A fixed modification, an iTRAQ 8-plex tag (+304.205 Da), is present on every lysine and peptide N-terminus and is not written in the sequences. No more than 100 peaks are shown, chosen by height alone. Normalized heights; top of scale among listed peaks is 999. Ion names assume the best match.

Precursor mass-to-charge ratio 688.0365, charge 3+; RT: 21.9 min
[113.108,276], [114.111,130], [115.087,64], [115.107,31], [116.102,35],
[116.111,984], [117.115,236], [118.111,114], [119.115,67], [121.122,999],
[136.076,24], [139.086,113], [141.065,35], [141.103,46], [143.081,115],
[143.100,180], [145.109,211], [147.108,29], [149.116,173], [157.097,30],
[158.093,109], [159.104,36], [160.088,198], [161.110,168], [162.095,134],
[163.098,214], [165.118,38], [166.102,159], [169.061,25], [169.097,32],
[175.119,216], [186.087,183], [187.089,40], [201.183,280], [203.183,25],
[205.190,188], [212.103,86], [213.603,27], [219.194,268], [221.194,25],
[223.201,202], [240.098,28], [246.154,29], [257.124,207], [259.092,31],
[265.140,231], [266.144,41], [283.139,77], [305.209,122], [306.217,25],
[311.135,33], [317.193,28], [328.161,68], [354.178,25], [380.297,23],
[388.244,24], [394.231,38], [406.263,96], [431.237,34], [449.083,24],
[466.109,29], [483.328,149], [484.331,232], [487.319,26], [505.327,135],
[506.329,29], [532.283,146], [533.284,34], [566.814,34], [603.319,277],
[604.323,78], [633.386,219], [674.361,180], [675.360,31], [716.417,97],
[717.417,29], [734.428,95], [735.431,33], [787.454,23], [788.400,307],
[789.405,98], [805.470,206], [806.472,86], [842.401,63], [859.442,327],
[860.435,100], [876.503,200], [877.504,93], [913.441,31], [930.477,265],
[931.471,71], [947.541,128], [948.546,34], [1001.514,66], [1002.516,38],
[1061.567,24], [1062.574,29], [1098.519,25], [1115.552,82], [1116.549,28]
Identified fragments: y1 +R = 175.119; y2 +A = 246.154; y3 +A = 317.193; y4 +N = 431.237; y5 +T = 532.283; y6 +A = 603.319; y7 +A = 674.361; y8 +N = 788.400; y9 +A = 859.442; y10 +A = 930.477; y11 +A = 1001.514; y12 +N = 1115.552; b1 +T = 406.263; b2 +V = 505.327; b3 +Q = 633.386; b4 +T = 734.428; b5 +A = 805.470; b6 +A = 876.503; b7 +A = 947.541; b8 +N = 1061.567; y1-NH3 = 158.093; y9-NH3 = 842.401; y10-NH3 = 913.441; y12-NH3 = 1098.519; b2-H2O = 487.319; b4-H2O = 716.417; b5-H2O = 787.454; internal AA-CO = 115.087; internal AA = 143.081; internal AN = 186.087; internal AAN = 257.124; internal AAAN = 328.161; cleaved tag = 305.209; reporter = 113.108; reporter = 114.111; reporter = 115.107; reporter = 116.102; reporter = 116.111; reporter = 117.115; reporter = 118.111; reporter = 119.115; reporter = 121.122; internal AN iso1 = 187.089; b2 iso1 = 506.329; y5 iso1 = 533.284; y6 iso1 = 604.323; y7 iso1 = 675.360; b4-H2O iso1 = 717.417; b4 iso1 = 735.431; y8 iso1 = 789.405; b5 iso1 = 806.472; b6 iso1 = 877.504; b7 iso1 = 948.546; y11 iso1 = 1002.516; b8 iso1 = 1062.574; y12 iso1 = 1116.549
Possible identities: {"TVQTAAANAAANAATNAAR": 0.99}
PTMs: only the fixed ones | Theoretical neutral mass: 2061.0870 Da | Intensity explained: 65% | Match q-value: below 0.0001 | Protein: Secretory carrier-associated membrane protein (SCAMP1, A0A3Q1FUX6) | Residues: 318-336 | Protein's organism: Acanthochromis polyacanthus | Measured neutral mass: 2061.088 Da

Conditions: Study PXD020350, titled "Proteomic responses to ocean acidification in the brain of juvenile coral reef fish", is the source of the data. The biological source of the sample is Acanthochromis polyacanthus. The sample: material: whole brain; time: juvenile, 5 weeks old; extract: protein, tryptic peptides, SCX fractionated; mixed channels: control and elevated CO2 (short-term, long-term, inter-generational) for sensitive and tolerant parental phenotypes. The enzyme used for digestion was trypsin. Data acquired on Q Exactive HF.